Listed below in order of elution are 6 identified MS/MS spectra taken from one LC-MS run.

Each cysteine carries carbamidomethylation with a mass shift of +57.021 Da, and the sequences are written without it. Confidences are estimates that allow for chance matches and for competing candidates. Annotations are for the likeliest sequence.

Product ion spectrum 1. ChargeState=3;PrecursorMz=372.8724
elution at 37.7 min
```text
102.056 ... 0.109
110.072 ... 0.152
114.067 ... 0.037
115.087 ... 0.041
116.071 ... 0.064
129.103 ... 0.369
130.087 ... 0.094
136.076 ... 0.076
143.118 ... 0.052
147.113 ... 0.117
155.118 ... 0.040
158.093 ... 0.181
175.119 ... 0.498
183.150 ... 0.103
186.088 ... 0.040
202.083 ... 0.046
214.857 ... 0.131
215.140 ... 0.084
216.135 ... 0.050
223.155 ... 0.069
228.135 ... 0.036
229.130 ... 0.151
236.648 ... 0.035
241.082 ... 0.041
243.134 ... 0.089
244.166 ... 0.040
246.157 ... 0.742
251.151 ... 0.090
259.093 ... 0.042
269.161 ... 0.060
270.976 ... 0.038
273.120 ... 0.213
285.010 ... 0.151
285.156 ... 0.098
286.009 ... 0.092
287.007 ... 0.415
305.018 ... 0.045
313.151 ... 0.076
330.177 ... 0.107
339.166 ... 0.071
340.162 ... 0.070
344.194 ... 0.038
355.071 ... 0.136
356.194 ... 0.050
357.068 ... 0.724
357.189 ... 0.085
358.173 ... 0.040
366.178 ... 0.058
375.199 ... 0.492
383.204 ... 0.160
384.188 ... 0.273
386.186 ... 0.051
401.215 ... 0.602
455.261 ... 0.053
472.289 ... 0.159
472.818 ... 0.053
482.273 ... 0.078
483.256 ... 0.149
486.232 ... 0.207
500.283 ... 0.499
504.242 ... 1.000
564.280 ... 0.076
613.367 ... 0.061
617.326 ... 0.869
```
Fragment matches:
m/z 102.056: immonium E
m/z 158.093: y(1)-NH3
m/z 175.119: y(1)
m/z 186.088: int(NA)
m/z 202.083: int(SN)
m/z 215.140: int(IE-CO)
m/z 216.135: b(2)
m/z 229.130: y(2)-NH3
m/z 241.082: int(EE-H2O)
m/z 243.134: int(IE)
m/z 246.157: y(2)
m/z 259.093: int(EE)
m/z 273.120: int(SNA)
m/z 285.156: int(NAV)
m/z 313.151: b(3)-NH3
m/z 330.177: b(3)
m/z 357.189: y(3)-H2O
m/z 358.173: y(3)-NH3
m/z 375.199: y(3)
m/z 383.204: b(4)-H2O
m/z 384.188: b(4)-NH3
m/z 401.215: b(4)
m/z 472.289: a(5)
m/z 482.273: b(5)-H2O
m/z 483.256: b(5)-NH3
m/z 486.232: y(4)-H2O
m/z 500.283: b(5)
m/z 504.242: y(4)
m/z 613.367: b(6)
m/z 617.326: y(5)
What it could be:
1) KSNAVIEEAR (confident, 99%)
Chemical formula: C46H81N15O17; Error: +1.7 ppm; Cleavages seen: 8 of 9; Neutral mass: 1115.595 Da

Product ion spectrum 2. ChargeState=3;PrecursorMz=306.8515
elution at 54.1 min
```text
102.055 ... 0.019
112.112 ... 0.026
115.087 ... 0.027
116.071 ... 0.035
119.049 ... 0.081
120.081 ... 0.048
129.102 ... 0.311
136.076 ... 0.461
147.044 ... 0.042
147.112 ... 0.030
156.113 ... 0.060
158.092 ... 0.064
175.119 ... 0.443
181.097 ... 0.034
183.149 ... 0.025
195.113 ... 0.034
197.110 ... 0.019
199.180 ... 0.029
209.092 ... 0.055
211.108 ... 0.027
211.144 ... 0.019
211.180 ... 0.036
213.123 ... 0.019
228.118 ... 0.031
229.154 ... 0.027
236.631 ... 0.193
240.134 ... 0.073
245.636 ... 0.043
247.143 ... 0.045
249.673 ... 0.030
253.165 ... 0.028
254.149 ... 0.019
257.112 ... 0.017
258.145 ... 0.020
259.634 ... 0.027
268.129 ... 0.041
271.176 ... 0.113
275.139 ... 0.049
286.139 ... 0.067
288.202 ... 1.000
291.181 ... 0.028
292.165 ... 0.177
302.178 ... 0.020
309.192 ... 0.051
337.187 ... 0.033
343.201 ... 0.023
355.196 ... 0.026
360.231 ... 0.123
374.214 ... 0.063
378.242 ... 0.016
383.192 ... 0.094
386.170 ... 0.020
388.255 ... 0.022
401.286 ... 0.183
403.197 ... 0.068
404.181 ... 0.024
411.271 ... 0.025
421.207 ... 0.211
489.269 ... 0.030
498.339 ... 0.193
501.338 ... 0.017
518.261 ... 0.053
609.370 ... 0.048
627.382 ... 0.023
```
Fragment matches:
m/z 102.055: immonium E
m/z 136.076: immonium Y
m/z 158.092: y(1)-NH3
m/z 175.119: y(1)
m/z 183.149: int(PL-CO)
m/z 211.108: b(3)²⁺
m/z 211.144: int(PL)
m/z 240.134: int(KE-H2O)
m/z 249.673: y(4)²⁺
m/z 258.145: int(KE)
m/z 259.634: b(4)²⁺
m/z 271.176: y(2)-NH3
m/z 275.139: b(2)-NH3
m/z 288.202: y(2)
m/z 292.165: b(2)
m/z 337.187: int(KEP-H2O)
m/z 355.196: int(KEP)
m/z 378.242: y(6)²⁺
m/z 401.286: y(3)
m/z 403.197: b(3)-H2O
m/z 404.181: b(3)-NH3
m/z 421.207: b(3)
m/z 498.339: y(4)
m/z 518.261: b(4)
m/z 609.370: y(5)-H2O
m/z 627.382: y(5)
What it could be:
1) YKEPLLR (confident, 99%)
Chemical formula: C43H71N11O11; Error: -0.8 ppm; Cleavages seen: 6 of 6; Neutral mass: 917.533 Da

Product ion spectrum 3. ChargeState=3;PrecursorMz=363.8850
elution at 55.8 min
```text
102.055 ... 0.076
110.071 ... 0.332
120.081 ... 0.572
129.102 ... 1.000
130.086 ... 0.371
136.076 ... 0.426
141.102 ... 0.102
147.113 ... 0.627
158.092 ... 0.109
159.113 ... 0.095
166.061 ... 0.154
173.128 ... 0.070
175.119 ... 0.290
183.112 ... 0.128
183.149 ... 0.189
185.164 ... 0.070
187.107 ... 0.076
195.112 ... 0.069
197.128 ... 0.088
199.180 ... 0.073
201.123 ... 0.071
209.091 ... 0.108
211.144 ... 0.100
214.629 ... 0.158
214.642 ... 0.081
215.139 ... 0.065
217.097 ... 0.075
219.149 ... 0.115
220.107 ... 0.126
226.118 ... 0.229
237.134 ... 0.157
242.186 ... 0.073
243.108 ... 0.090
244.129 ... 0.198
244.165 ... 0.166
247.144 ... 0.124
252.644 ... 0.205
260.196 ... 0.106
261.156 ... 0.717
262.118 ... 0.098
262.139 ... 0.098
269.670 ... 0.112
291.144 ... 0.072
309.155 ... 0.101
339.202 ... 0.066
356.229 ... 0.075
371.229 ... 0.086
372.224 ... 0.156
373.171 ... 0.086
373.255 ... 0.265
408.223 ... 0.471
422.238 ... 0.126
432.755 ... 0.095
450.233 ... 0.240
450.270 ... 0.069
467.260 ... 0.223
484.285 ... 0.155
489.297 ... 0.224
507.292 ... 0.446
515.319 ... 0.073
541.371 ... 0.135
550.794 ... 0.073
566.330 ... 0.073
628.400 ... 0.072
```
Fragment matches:
m/z 120.081: immonium F
m/z 129.102: y(1)-H2O
m/z 130.086: y(1)-NH3
m/z 147.113: y(1)
m/z 242.186: b(2)
m/z 244.129: y(2)-NH3
m/z 261.156: y(2)
m/z 339.202: b(3)-NH3
m/z 356.229: b(3)
m/z 408.223: y(3)
m/z 467.260: b(4)-NH3
m/z 484.285: b(4)
m/z 507.292: y(4)
m/z 566.330: b(5)-NH3
What it could be:
1) KLNQVVFNK (confident, 99%)
Chemical formula: C50H84N14O13; Error: -1.0 ppm; Cleavages seen: 7 of 8; Neutral mass: 1088.633 Da

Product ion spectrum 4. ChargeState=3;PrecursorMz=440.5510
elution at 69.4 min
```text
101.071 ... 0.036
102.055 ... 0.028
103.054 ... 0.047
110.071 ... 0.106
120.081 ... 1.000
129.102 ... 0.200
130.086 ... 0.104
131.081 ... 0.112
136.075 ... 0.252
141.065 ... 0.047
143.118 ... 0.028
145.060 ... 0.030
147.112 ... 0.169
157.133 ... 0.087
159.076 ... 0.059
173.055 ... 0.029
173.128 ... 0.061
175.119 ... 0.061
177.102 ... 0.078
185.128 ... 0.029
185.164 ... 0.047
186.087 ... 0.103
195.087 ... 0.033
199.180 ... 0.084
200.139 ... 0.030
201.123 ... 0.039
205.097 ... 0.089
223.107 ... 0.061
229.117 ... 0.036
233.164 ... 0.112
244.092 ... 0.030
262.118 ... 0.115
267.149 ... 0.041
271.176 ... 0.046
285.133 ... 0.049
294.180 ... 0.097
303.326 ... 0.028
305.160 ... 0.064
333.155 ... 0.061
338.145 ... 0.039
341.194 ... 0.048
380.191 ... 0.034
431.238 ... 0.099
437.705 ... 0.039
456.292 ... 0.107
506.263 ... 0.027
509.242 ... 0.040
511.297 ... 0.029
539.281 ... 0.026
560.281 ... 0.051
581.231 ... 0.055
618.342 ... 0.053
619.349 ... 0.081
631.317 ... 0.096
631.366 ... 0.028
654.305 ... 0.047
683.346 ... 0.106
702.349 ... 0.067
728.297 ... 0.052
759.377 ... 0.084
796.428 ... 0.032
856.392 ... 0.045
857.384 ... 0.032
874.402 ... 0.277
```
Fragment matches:
m/z 102.055: immonium E
m/z 110.071: immonium H
m/z 120.081: immonium F
m/z 129.102: y(1)-H2O
m/z 130.086: y(1)-NH3
m/z 145.060: int(DG-CO)
m/z 147.112: y(1)
m/z 157.133: int(AI-CO)
m/z 173.055: int(DG)
m/z 177.102: a(2)
m/z 185.128: int(AI)
m/z 186.087: int(GGA)
m/z 201.123: int(ID-CO)
m/z 205.097: b(2)
m/z 229.117: int(ID)
m/z 244.092: int(DGA)
m/z 262.118: b(3)
m/z 285.133: int(HF)
m/z 294.180: y(2)
m/z 305.160: a(4)
m/z 333.155: b(4)
m/z 338.145: int(AEH)
m/z 380.191: y(7)²⁺
m/z 431.238: y(3)
m/z 437.705: y(8)²⁺
m/z 560.281: y(4)
m/z 631.317: y(5)
m/z 702.349: y(6)
m/z 759.377: y(7)
m/z 856.392: y(8)-H2O
m/z 857.384: y(8)-NH3
m/z 874.402: y(8)
What it could be:
1) FGGAIDGAAEHFK (confident, 99%)
Chemical formula: C60H86N16O18; Error: +0.4 ppm; Cleavages seen: 11 of 12; Neutral mass: 1318.631 Da

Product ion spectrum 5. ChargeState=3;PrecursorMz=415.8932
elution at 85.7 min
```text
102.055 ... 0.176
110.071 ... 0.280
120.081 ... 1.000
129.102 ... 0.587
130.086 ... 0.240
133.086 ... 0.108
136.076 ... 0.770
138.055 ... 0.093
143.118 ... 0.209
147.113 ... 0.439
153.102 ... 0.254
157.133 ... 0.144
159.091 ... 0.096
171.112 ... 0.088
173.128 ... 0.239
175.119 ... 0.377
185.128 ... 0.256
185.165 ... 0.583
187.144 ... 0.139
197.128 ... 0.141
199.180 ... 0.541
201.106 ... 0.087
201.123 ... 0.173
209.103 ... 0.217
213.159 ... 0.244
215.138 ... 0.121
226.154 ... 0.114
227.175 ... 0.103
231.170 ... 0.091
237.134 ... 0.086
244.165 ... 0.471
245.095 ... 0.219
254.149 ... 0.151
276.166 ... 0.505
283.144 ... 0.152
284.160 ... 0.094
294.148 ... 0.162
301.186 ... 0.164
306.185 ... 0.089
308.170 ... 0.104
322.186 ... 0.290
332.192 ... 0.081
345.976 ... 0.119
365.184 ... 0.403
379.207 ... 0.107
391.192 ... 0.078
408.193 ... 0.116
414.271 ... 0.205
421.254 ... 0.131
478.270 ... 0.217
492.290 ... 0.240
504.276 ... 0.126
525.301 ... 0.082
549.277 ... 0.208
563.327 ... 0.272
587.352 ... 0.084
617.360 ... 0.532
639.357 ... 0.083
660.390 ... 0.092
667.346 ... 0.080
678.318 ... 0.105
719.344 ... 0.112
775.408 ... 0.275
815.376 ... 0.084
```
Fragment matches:
m/z 102.055: immonium E
m/z 110.071: immonium H
m/z 120.081: immonium F
m/z 129.102: y(1)-H2O
m/z 130.086: y(1)-NH3
m/z 147.113: y(1)
m/z 157.133: a(2)
m/z 185.128: b(2)
m/z 294.148: y(2)
m/z 301.186: y(3)-CH4SO
m/z 308.170: int(AHV)
m/z 322.186: b(3)
m/z 365.184: y(3)
m/z 379.207: int(AHVA)
m/z 414.271: y(4)-CH4SO
m/z 421.254: b(4)
m/z 478.270: y(4)
m/z 492.290: b(5)
m/z 639.357: b(6)
What it could be:
1) IAHVAFEIAM(ox)K (confident, 99%)
Chemical formula: C57H92N14O15S; Error: -0.8 ppm; Cleavages seen: 9 of 10; Neutral mass: 1244.658 Da

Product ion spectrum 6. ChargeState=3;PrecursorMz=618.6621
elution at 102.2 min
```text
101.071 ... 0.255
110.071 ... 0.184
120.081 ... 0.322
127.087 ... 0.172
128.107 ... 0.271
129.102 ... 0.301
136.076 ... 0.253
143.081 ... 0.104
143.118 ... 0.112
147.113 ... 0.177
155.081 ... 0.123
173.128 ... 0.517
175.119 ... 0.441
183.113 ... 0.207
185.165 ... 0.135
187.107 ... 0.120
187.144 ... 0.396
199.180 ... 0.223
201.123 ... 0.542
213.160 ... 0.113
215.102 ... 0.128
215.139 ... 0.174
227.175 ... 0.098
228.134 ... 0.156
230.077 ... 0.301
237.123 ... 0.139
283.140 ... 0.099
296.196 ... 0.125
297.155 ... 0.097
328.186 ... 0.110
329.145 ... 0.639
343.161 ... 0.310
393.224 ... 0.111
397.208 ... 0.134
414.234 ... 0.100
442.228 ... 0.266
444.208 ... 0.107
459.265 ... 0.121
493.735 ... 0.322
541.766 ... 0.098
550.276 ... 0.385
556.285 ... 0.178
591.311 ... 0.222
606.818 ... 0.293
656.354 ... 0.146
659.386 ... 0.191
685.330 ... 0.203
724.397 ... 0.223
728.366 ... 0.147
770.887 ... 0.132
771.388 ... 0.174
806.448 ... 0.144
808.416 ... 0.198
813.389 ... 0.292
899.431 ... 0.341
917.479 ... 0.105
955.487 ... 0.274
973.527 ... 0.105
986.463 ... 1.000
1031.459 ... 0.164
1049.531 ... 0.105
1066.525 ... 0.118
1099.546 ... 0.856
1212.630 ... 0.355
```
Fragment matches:
m/z 110.071: immonium H
m/z 173.128: a(2)
m/z 175.119: y(1)
m/z 183.113: b(2)-H2O
m/z 185.165: int(VI-CO)
m/z 187.107: int(DV-CO)
m/z 187.144: int(TI-CO)
m/z 199.180: int(II-CO)
m/z 201.123: b(2)
m/z 213.160: int(VI)
m/z 215.102: int(DV)
m/z 215.139: int(TI)
m/z 227.175: int(II)
m/z 228.134: int(IN)
m/z 230.077: int(ND)
m/z 237.123: y(4)-NH3²⁺
m/z 296.196: b(3)-H2O
m/z 328.186: int(DVI)
m/z 329.145: int(NDV)
m/z 343.161: int(IND)
m/z 442.228: int(INDV)
m/z 444.208: int(TIND)
m/z 493.735: y(9)²⁺
m/z 541.766: y(10)-NH3²⁺
m/z 550.276: y(10)²⁺
m/z 591.311: y(5)
m/z 606.818: y(11)²⁺
m/z 656.354: y(12)²⁺
m/z 728.366: y(6)
m/z 770.887: y(14)²⁺
m/z 771.388: y(14)²⁺ isotope
m/z 899.431: y(8)
m/z 986.463: y(9)
m/z 1099.546: y(10)
m/z 1212.630: y(11)
What it could be:
1) VTINDVIISGNHTTVDR (confident, 99%)
Chemical formula: C78H132N24O28; Error: +0.1 ppm; Cleavages seen: 10 of 16; Neutral mass: 1852.964 Da

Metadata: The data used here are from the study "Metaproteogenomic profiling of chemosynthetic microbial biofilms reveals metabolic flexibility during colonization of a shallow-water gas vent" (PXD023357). The proteins underwent trypsin digestion.